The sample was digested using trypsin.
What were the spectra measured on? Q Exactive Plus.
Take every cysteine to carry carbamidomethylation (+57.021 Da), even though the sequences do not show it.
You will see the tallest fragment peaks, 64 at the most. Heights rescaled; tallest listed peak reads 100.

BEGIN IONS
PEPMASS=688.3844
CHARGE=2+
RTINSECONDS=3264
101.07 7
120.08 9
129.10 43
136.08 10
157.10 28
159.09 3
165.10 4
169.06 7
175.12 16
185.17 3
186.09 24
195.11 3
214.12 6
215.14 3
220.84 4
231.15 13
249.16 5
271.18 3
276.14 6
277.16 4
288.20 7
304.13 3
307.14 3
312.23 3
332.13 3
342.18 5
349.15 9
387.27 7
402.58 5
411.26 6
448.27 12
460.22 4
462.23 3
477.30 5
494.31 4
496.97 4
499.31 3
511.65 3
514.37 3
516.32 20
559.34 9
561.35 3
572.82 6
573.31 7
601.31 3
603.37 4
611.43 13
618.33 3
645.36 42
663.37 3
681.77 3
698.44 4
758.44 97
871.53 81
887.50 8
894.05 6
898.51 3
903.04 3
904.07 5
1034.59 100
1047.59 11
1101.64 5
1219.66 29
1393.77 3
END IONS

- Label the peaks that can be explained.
  y8 = 1034.59; y6 = 758.44; y7 = 871.53; a2 = 129.10; y5 = 645.36; y10 = 1219.66; b2 = 157.10; int. GQ = 186.09; y4 = 516.32; y1 = 175.12; imm Y = 136.08; int. GQY = 349.15; y3 = 387.27; y9-NH3²⁺ = 573.31; imm Q = 101.07; y2 = 288.20; y9-H2O²⁺ = 572.82; b3 = 214.12; int. YL-CO = 249.16; b4 = 342.18; int. YL = 277.16; y2-NH3 = 271.18; int. GQYL = 462.23; b6 = 618.33

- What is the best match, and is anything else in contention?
  GVGQYLLEEVLR
Confidence: near certain, 99%